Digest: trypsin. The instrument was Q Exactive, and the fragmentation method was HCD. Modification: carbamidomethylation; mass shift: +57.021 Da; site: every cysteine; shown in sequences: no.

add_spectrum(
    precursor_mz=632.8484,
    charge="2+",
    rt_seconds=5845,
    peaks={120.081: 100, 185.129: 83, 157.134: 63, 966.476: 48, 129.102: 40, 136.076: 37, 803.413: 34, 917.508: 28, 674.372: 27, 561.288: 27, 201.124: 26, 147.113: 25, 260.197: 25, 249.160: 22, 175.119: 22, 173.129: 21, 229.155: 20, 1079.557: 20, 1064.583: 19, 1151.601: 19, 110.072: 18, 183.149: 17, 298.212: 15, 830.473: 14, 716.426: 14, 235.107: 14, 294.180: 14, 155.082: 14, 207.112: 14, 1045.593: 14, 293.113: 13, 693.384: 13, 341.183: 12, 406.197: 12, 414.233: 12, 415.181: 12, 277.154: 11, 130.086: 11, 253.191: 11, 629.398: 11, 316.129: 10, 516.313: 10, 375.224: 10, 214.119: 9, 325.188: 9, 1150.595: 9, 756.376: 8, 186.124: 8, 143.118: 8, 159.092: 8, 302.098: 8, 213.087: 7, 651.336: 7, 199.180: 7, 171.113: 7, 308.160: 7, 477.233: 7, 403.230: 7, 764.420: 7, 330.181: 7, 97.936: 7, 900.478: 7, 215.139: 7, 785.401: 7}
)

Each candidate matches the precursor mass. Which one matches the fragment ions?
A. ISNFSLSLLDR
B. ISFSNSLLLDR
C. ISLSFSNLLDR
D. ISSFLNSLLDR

B - ISFSNSLLLDR. Matched b and y ions: 7 for A, 10 for B, 6 for C and 7 for D.

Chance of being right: 99%
Marked peaks: 120.081 = imm F; 173.129 = a2+; 175.119 = y1+; 201.124 = b2+; 330.181 = b3-H2O+; 403.230 = y3+; 516.313 = y4+; 629.398 = y5+; 716.426 = y6+; 830.473 = y7+; 900.478 = y8-NH3+; 917.508 = y8+; 1064.583 = y9+; 1151.601 = y10+
Probable second peptide in the scan: LAIYELGEDIK, charge 2, m/z 632.35; its peaks: 147.113 = y1+; 185.129 = b2+; 260.197 = y2+; 298.212 = b3+; 375.224 = y3+; 561.288 = y5+; 674.372 = y6+; 803.413 = y7+; 966.476 = y8+; 1079.557 = y9+; 1150.595 = y10+